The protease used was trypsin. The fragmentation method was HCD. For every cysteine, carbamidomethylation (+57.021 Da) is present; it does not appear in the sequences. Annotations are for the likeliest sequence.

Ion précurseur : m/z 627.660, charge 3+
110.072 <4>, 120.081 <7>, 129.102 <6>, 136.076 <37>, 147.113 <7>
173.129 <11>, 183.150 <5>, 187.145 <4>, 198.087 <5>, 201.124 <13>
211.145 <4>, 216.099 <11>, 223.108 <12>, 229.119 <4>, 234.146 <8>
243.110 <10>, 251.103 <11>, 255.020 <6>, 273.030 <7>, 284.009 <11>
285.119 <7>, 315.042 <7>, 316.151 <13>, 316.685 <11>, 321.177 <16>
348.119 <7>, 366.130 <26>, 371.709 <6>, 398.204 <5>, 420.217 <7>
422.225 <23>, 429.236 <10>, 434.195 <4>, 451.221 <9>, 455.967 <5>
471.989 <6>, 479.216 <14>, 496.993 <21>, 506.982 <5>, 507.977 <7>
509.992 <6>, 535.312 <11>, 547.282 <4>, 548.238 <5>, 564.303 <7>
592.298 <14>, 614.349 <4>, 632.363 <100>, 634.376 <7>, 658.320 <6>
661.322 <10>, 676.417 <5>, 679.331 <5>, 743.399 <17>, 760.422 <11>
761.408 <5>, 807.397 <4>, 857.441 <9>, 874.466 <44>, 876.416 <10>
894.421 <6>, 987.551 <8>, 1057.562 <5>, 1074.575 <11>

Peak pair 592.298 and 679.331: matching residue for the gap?
The gap is 87.033, which matches serine (S), residue mass 87.032.

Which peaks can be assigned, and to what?
147.113	y1
234.146	y2
321.177	y3
422.225	y4
535.312	y5
632.363	y6
316.685	y6 2+
760.422	y7
874.466	y8
987.551	y9
1074.575	y10
251.103	b2
366.130	b3
479.216	b4
592.298	b5
679.331	b6
807.397	b7
894.421	b8
129.102	y1-H2O
614.349	y6-H2O
743.399	y7-NH3
371.709	y7-H2O 2+
857.441	y8-NH3
1057.562	y10-NH3
348.119	b3-H2O
661.322	b6-H2O
876.416	b8-H2O
223.108	a2
451.221	a4
564.303	a5
173.129	internal LS-CO
183.150	internal PL-CO
198.087	internal SQ-H2O
201.124	internal LS
211.145	internal PL
216.099	internal SQ
229.119	internal DL
243.110	internal NQ
316.151	internal SDL
429.236	internal SDLL
136.076	Y immonium

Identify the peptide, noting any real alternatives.
YSDLLSQSLNQPLTSSK
Certainty: very high